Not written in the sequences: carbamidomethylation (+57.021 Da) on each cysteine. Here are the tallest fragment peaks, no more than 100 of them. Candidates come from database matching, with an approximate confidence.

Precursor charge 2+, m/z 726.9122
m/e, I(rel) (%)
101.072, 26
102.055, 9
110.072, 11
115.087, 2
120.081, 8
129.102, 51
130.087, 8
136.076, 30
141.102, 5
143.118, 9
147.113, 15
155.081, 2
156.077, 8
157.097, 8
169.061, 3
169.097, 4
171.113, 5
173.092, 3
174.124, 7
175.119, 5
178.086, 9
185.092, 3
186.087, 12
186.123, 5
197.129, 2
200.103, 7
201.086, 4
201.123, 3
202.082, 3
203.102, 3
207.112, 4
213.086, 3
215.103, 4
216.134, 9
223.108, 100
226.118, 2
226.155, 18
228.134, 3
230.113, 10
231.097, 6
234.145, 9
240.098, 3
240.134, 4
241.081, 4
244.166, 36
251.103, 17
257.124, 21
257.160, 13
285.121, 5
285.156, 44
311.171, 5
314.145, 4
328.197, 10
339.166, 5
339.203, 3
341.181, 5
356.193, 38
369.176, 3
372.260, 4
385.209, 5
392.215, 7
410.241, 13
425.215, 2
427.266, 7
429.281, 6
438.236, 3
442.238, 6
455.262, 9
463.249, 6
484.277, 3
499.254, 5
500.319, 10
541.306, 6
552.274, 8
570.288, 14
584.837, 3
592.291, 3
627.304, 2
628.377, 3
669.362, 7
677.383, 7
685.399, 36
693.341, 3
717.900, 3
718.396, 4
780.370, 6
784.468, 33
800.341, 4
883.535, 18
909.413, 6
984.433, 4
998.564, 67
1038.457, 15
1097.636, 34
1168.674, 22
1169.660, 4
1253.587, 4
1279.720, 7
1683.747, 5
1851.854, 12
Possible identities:
1. VGQAVDVVGQAGKPK, near certain, 99%
Mods: none; Elemental formula: C63H109N19O20; Theoretical neutral mass: 1451.8096 Da; Matched intensity: 59%; Bonds covered: 14 of 14; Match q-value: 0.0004; From protein: 26S proteasome non-ATPase regulatory subunit 2 (Psmd2, Q8VDM4); Taxon: Mus musculus; Precursor neutral mass: 1451.810 Da
Fragment matches:
mz,ion
101.072,immonium Q
129.102,a2
130.087,y1-NH3
143.118,int(AV-CO)
147.113,y1
157.097,b2
171.113,int(AV)
186.087,int(GQ)
186.123,int(GK)
200.103,int(QA)
215.103,int(VD)
226.155,y2-H2O
244.166,y2
257.124,int(GQA)
257.160,a3
285.156,b3
314.145,int(GQAG)
328.197,a4
339.166,b4-NH3
356.193,b4
372.260,y3
385.209,int(AVDV)
427.266,a5
429.281,y4
438.236,b5-NH3
455.262,b5
500.319,y5
552.274,b6-H2O
570.288,b6
584.837,y12^2
628.377,y6
669.362,b7
677.383,y14^2
685.399,y7
717.900,prec-H2O^2
718.396,prec-NH3^2
784.468,y8
883.535,y9
998.564,y10
1097.636,y11
1168.674,y12

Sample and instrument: In terms of species, the sample is from Mus musculus. Sample conditions: strain: NOD; material: pancreatic islets. The protein sample was treated with trypsin for digestion. MS instrument: timsTOF. Fragment m/z values are singly charged equivalents where a charge could be assigned, and as recorded otherwise.